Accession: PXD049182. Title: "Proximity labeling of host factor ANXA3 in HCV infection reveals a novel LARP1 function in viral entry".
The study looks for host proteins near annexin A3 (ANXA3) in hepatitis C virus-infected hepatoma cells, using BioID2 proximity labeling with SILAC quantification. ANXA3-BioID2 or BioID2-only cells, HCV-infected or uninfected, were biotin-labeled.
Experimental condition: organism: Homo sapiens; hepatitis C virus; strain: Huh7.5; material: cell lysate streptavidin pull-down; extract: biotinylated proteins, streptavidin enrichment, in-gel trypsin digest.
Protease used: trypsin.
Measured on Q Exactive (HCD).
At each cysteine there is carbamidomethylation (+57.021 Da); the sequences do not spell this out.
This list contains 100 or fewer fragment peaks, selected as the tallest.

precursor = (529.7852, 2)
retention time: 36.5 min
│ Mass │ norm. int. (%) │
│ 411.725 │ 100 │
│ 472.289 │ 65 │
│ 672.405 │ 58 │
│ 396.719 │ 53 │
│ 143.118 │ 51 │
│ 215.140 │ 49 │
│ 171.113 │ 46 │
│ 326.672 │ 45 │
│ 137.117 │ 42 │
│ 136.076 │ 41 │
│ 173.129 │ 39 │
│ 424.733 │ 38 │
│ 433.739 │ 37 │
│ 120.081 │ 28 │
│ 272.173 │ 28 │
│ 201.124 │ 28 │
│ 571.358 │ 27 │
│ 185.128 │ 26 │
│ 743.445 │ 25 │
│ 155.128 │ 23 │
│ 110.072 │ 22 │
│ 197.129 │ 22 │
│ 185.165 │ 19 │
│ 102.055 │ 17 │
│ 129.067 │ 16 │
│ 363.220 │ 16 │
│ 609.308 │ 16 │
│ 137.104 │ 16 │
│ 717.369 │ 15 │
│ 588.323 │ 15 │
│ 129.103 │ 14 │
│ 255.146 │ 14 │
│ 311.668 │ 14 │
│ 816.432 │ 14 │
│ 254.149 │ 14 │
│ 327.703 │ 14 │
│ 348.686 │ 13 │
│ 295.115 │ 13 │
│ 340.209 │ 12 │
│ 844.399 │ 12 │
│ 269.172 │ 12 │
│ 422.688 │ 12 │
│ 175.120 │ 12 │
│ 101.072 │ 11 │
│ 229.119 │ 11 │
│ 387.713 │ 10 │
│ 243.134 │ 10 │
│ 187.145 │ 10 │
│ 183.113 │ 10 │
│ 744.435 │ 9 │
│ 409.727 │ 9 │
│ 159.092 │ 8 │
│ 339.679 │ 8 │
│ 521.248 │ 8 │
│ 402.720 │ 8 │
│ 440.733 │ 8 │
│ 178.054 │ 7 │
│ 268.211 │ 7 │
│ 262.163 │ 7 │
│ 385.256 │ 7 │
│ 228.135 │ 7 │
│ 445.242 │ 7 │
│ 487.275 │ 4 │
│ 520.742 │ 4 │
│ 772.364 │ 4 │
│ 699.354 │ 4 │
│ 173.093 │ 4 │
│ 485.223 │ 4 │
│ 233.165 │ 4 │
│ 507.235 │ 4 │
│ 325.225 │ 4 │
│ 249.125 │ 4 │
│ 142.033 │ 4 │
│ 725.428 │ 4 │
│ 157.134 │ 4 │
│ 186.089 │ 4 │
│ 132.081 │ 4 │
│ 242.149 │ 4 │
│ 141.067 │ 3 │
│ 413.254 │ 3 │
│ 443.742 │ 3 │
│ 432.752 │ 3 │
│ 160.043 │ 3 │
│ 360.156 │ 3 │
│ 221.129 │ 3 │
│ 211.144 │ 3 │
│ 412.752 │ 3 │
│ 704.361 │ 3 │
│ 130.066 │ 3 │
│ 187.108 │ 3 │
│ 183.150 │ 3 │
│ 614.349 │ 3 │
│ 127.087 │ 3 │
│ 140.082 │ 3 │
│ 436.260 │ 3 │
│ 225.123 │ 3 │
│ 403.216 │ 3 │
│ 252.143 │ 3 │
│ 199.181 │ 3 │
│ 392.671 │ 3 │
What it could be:
1. EIVETFANK(+8), probability 90%
Chemical formula: C41[13C]6H75N9[15N]2O16 | Theoretical neutral mass: 1057.5535 Da | Intensity explained: 17% | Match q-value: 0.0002 | Protein match: E3 SUMO-protein ligase RanBP2 (RANBP2, P49792)
Interpreted peaks:
| m/z | ion |
|---|---|
| 215.140 | a2+ |
| 137.117 | y1-H2O+ |
| 120.081 | immonium F |
| 155.128 | y1+ |
| 102.055 | a1+ |
| 717.369 | y6+ |
| 588.323 | y5+ |
| 816.432 | y7+ |
| 340.209 | y3+ |
| 269.172 | y2+ |
| 243.134 | b2+ |
| 487.275 | y4+ |
| 699.354 | y6-H2O+ |
| 225.123 | b2-H2O+ |
| 252.143 | y2-NH3+ |